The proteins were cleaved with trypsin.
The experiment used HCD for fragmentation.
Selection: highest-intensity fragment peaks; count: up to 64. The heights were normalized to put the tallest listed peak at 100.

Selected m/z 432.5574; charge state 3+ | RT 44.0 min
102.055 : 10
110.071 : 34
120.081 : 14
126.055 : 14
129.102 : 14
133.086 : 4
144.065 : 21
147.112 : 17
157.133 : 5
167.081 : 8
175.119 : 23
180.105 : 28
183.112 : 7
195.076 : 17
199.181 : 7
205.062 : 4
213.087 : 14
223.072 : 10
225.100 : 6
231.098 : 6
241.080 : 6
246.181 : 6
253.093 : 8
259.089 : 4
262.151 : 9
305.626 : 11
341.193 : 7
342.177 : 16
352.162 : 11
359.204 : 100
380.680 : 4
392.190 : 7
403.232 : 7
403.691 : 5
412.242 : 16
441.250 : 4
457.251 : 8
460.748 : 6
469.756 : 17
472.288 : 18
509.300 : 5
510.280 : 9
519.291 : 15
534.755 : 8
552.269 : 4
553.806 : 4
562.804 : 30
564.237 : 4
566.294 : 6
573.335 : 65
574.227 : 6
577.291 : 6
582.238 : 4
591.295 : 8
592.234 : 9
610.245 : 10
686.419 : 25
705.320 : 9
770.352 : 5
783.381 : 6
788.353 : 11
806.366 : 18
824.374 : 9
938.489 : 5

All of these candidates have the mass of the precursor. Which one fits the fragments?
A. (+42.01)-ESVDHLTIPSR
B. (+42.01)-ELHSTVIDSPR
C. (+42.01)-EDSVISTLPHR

Select A ((+42.01)-ESVDHLTIPSR). A count of matched b and y ions gives 15 for A, 4 for B and 3 for C.

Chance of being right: 99%
Peak identities: 359.204 = y3; 573.335 = y5; 110.071 = H immonium; 562.804 = y10 2+; 180.105 = y3 2+; 686.419 = y6; 175.119 = y1; 144.065 = a1; 806.366 = b7-H2O; 472.288 = y4; 469.756 = y8 2+; 412.242 = y7 2+; 342.177 = y3-NH3; 519.291 = y9 2+; 352.162 = int VDH; 305.626 = b5 2+; 102.055 = E immonium; 610.245 = b5; 705.320 = b6-H2O; 592.234 = b5-H2O; 262.151 = y2; 824.374 = b7; 510.280 = y9-H2O 2+; 253.093 = int DH; 403.232 = y7-H2O 2+; 341.193 = y3-H2O; 460.748 = y8-H2O 2+; 241.080 = b2-H2O; 231.098 = a2; 225.100 = int DH-CO; 403.691 = b7-H2O 2+; 553.806 = y10-H2O 2+; 259.089 = b2; 552.269 = b10-H2O 2+